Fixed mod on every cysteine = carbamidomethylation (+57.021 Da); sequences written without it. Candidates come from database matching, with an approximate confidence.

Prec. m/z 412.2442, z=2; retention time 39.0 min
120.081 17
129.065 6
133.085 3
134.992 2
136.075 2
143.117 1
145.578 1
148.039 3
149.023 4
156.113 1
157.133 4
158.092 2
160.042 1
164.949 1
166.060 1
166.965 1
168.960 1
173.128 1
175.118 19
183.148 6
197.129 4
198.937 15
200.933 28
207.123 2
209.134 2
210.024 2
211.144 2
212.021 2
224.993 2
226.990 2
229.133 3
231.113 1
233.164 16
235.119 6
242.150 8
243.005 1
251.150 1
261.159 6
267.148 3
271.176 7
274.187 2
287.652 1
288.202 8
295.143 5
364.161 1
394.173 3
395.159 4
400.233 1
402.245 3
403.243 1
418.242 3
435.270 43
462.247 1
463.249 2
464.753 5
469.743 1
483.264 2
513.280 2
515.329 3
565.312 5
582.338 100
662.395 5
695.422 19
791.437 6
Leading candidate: AGLFFLR, moderate; ALGFFLR, very low
The peaks leave doubt about the order of one residue pair.
Measured neutral mass: 822.474 Da
Annotated peaks (top candidate): F immonium = 120.081; b2 = 129.065; y1-17 = 158.092; y1 = 175.118; int LF-28 = 233.164; b3 = 242.150; int LF = 261.159; int FF-28 = 267.148; y2-17 = 271.176; y2 = 288.202; int FF = 295.143; prec-18(2+) = 403.243; y3-17 = 418.242; y3 = 435.270; y4-17 = 565.312; y4 = 582.338; y5 = 695.422

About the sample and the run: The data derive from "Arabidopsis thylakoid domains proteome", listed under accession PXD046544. The biological material was derived from Arabidopsis thaliana. Sample conditions: strain: Col-0; genotype: wild type; material: thylakoid stroma lamellae fraction. The protease used was trypsin. Spectra from Q Exactive, fragmentation method HCD.